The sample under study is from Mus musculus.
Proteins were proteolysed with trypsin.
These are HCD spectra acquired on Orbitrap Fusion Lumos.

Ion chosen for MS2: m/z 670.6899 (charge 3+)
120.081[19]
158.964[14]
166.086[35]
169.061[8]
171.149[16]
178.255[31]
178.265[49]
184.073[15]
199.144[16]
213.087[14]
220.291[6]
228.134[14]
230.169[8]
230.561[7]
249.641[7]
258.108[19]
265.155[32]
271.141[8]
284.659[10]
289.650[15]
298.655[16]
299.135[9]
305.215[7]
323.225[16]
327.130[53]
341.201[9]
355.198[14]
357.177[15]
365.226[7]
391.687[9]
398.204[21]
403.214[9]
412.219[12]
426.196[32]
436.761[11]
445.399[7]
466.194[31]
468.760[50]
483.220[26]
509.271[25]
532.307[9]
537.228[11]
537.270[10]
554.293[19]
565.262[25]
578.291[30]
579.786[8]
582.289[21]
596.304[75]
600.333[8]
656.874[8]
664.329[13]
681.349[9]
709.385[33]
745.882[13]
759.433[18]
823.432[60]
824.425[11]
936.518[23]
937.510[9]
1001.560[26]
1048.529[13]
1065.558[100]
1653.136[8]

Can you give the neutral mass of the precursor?
It comes to 2009.048 Da, via (m/z − 1.00728) × 3.

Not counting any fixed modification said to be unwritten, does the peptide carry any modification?
Yes, the peptide has a TMTpro tag on the N-terminus and oxidation on M2.

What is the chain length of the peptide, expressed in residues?
Residue count: 16.

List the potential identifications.
[TMTpro]-GM[Oxidation]SLNLEPDNVGVVVF
Match confidence: 99%

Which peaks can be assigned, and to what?
120.081 = imm(F), 166.086 = y1, 265.155 = y2, 271.141 = NVG internal, 305.215 = tag ion, 327.130 = PDN internal, 357.177 = NLE internal, 426.196 = PDNV internal, 483.220 = PDNVG internal, 509.271 = b2, 532.307 = b3-CH4SO, 578.291 = b3-H2O, 582.289 = PDNVGV internal, 596.304 = b3, 709.385 = b4, 759.433 = b5-CH4SO, 823.432 = b5, 936.518 = b6, 1001.560 = b7-CH4SO, 1048.529 = b7-NH3, 1065.558 = b7

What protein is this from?
ATP synthase F(1) complex subunit alpha, mitochondrial (Atp5f1a, Q03265), residues 104 to 119.

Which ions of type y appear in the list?
y1 and y2.

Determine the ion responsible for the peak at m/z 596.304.
The peak at m/z 596.304 belongs to b3, i.e. the first 3 residues (GMS), charge 1+.

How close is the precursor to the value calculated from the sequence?
Since the calculated m/z is 670.6894, the error works out to +0.7 ppm.